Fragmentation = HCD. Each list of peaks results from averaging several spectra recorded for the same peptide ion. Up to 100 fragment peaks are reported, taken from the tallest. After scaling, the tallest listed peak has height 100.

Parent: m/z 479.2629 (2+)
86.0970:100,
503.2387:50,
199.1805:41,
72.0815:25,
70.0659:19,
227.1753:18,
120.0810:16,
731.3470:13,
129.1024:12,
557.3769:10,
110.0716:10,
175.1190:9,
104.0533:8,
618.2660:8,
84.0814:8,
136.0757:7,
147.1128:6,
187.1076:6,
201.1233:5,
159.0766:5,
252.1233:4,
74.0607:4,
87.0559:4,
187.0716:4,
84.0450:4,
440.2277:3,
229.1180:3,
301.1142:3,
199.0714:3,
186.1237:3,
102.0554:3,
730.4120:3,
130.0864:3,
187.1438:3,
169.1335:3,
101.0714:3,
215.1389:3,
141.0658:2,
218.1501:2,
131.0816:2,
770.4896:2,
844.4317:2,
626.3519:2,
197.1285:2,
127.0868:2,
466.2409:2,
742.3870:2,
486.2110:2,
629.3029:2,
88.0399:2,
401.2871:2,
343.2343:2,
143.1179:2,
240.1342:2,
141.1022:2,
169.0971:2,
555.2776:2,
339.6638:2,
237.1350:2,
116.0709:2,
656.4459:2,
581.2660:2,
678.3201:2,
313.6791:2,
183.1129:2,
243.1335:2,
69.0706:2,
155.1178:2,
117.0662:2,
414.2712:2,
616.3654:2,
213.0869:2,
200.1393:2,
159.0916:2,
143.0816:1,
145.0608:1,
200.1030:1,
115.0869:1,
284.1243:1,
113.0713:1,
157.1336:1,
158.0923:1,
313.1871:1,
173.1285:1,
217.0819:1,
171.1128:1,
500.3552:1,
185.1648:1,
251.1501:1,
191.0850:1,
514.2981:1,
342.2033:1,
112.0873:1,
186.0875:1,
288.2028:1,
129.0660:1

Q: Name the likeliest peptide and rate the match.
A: LLIDPC(cam)AR [almost certain]

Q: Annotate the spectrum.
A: immonium P 70.07, immonium L/I 86.10, immonium D 88.04, immonium R-NH3 112.09, y1-NH3 158.09, y1 175.12, a2 199.18, int(ID-CO) 201.12, int(DP) 213.09, b2 227.18, int(ID) 229.12, y4²⁺ 252.12, int(LID) 342.20, y4-NH3 486.21, y4 503.24, y5 618.27, y6 731.35, y7 844.43

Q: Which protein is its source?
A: Glycogen debranching enzyme (glgX, P15067), residues 91 to 98.